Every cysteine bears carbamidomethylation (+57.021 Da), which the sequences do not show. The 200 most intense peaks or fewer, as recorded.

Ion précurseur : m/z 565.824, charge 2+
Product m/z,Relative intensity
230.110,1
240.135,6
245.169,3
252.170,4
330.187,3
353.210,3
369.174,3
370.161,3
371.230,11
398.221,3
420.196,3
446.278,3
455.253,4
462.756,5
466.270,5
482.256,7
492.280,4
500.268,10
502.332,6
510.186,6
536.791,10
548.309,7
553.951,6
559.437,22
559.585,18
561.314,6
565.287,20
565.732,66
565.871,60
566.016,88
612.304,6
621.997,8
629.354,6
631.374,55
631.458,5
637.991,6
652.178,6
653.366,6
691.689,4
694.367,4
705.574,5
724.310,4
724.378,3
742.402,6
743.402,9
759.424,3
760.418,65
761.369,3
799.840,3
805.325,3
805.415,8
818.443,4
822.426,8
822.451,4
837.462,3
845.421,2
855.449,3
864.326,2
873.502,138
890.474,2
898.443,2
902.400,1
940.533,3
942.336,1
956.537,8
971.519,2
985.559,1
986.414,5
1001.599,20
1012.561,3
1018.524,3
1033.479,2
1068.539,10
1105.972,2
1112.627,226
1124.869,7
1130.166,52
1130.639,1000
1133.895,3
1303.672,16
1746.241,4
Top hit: EKLEELK(hib)R
Est. probability: 85%
Modifications: hydroxyisobutyrylation on K7 | Formula: C49H87N13O17 | Calculated monoisotopic mass: 1129.6343 Da | Explained intensity: 62% | Cleavages seen: 7 of 7 | Source protein: Putative RNA-binding protein Luc7-like 2 (Luc7l2, Q7TNC4) | Species: Mus musculus
Fragment ions: b2-H2O (240.135), b3 (371.230), b4-H2O (482.256), b4 (500.268), y3 (502.332), y4 (631.374), b6-H2O (724.378), b6 (742.402), y5-NH3 (743.402), y5 (760.418), y6 (873.502), b7 (956.537), y7 (1001.599), p (1130.639)

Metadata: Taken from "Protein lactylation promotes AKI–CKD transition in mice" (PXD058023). Sample: Mus musculus. The sample: material: kidney. The digestion used trypsin. The mass spectrometer used for acquisition was timsTOF Pro. Fragment m/z values are singly charged equivalents where a charge could be assigned, and as recorded otherwise.